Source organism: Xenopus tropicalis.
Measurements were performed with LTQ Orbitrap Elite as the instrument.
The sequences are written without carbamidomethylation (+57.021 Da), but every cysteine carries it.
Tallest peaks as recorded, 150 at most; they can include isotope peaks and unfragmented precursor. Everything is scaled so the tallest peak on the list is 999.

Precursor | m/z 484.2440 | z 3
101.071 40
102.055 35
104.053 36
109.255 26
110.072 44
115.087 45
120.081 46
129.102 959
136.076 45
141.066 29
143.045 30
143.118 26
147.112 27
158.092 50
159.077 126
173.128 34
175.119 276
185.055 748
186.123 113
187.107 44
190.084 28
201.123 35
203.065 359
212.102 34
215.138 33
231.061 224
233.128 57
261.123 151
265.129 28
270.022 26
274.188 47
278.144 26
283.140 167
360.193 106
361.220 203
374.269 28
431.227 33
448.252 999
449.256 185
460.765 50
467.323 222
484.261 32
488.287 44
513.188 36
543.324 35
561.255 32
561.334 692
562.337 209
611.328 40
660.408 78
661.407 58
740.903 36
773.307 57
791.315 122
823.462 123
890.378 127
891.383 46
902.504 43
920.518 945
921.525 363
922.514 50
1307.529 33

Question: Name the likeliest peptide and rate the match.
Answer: DDN[Deamidated]GKPYVLSSVR [very strong, 99%]

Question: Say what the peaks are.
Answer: immonium Y at 136.076, y1-NH3 at 158.092, internal-LS-CO at 173.128, y1 at 175.119, internal-GK at 186.123, internal-SV at 187.107, internal-LS at 201.123, a2 at 203.065, b2 at 231.061, internal-PY-CO at 233.128, internal-PY at 261.123, y2 at 274.188, internal-PYV at 360.193, y3 at 361.220, y4-NH3 at 431.227, y4 at 448.252, y4 M+1 at 449.256, y8++ at 460.765, internal-KPYV at 488.287, b5-H2O at 513.188, y5-H2O at 543.324, y5 at 561.334, y5 M+1 at 562.337, y6 at 660.408, y6 M+1 at 661.407, b7-H2O at 773.307, b7 at 791.315, y7 at 823.462, b8 at 890.378, b8 M+1 at 891.383, y8-H2O at 902.504, y8 at 920.518, y8 M+1 at 921.525, y8 M+2 at 922.514

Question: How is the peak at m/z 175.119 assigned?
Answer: The signal at m/z 175.119 is annotated y1: the last residue (R), charge 1+.

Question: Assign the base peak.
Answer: For m/z 448.252, the assignment is y4: the last 4 residues (SSVR), charge 1+.

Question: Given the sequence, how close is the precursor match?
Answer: Theory gives m/z 484.2439; the error is then +0.1 ppm.